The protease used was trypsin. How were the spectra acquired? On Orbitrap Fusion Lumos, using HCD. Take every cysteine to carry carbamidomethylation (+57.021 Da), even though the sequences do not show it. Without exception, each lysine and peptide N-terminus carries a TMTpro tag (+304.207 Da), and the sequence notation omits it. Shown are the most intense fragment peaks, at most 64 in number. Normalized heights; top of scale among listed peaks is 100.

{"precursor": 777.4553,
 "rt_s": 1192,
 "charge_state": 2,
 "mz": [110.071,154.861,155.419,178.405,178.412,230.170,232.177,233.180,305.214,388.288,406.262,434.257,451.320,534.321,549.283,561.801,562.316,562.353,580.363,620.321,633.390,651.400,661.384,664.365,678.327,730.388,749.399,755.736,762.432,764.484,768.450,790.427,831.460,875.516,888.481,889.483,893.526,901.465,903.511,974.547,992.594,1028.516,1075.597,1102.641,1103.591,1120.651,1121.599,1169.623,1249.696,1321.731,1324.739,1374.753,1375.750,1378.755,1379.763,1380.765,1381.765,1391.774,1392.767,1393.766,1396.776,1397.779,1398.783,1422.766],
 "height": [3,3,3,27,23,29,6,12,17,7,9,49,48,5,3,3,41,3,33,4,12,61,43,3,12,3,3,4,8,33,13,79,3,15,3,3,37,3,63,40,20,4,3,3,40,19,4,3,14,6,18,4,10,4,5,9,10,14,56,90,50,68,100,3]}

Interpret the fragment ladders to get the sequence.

With m/z 777.4553 and charge 2+, the precursor has a neutral mass of 1552.896 Da.

y ladder, starting at 19.018 for water plus a proton, read from the C-terminus:
y1 451.320: +432.302 = K(+304.21)
y2 580.363: +129.043 = E
y3 651.400: +71.037 = A
y4 764.484: +113.084 = L/I
y5 893.526: +129.042 = E
y6 992.594: +99.068 = V
y7 1120.651: +128.057 = Q
Whole peptide (MH+) minus the last y ion: 433.25 = E with the terminal +304.21

b series, N-terminal residue first, counted from a proton (1.007):
b1 434.257: +433.250 = E with the terminal +304.21
b2 562.316: +128.059 = Q
b3 661.384: +99.068 = V
b4 790.427: +129.043 = E
b5 903.511: +113.084 = L/I
b6 974.547: +71.036 = A
b7 1103.591: +129.044 = E
Mass difference, last b ion to MH+ minus H2O: 432.30 = K(+304.21)

EQVEIAEK is the matched peptide, and its calculated mass is 1552.896 Da. Note that the steps do not separate L from I.

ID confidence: 99%
Ions assigned: 305.214 = intact tag, 406.262 = a1, 434.257 = b1, 451.320 = y1, 534.321 = a2, 562.316 = b2, 562.353 = y2-18, 580.363 = y2, 633.390 = a3, 651.400 = y3, 661.384 = b3, 762.432 = a4, 764.484 = y4, 768.450 = precursor-18^2+, 790.427 = b4, 875.516 = y5-18, 893.526 = y5, 903.511 = b5, 974.547 = b6, 992.594 = y6, 1075.597 = a7, 1102.641 = y7-18, 1103.591 = b7, 1120.651 = y7